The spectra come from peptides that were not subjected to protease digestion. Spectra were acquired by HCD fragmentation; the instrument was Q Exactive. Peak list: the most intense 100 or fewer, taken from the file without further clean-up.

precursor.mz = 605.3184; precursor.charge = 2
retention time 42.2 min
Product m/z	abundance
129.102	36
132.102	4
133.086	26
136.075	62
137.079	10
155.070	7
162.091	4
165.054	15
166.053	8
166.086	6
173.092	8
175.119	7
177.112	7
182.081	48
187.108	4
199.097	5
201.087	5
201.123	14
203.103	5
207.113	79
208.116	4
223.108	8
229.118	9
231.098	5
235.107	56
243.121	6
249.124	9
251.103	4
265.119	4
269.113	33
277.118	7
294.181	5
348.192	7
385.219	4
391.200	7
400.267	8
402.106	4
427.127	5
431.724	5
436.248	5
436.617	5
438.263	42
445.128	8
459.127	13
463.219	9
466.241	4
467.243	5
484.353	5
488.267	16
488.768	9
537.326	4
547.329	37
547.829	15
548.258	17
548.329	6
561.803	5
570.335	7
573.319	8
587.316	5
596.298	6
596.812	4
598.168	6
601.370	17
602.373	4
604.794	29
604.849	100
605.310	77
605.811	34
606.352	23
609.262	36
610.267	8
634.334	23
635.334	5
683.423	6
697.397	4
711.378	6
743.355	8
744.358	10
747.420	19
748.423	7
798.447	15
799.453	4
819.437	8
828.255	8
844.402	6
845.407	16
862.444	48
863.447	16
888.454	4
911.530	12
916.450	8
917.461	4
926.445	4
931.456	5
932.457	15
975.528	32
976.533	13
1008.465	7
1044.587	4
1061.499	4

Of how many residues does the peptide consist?
10 residues long.

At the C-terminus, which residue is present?
M (methionine).

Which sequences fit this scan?
SFLDISRPKM(+15.99) 99%

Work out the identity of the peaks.
166.053 → y1+
207.113 → a2+
208.116 → a2+ isotope
235.107 → b2+
277.118 → y2-NH3+
348.192 → b3+
391.200 → y3+
431.724 → y7++
463.219 → b4+
488.267 → y8++
488.768 → y8++ isotope
561.803 → y9++
570.335 → y5-CH4SO+
573.319 → parent-CH4SO++
634.334 → y5+
635.334 → y5+ isotope
683.423 → y6-CH4SO+
747.420 → y6+
748.423 → y6+ isotope
798.447 → y7-CH4SO+
799.453 → y7-CH4SO+ isotope
819.437 → b7+
862.444 → y7+
863.447 → y7+ isotope
911.530 → y8-CH4SO+
975.528 → y8+
976.533 → y8+ isotope
1044.587 → b9+

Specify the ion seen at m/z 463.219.
m/z 463.219 corresponds to b4+, i.e. the first 4 residues (SFLD), charge 1+.

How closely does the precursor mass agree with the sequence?
Computed m/z 605.3184, giving -0.1 ppm error.

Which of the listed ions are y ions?
y1, y3, y5, y6, y7, y8 and y9.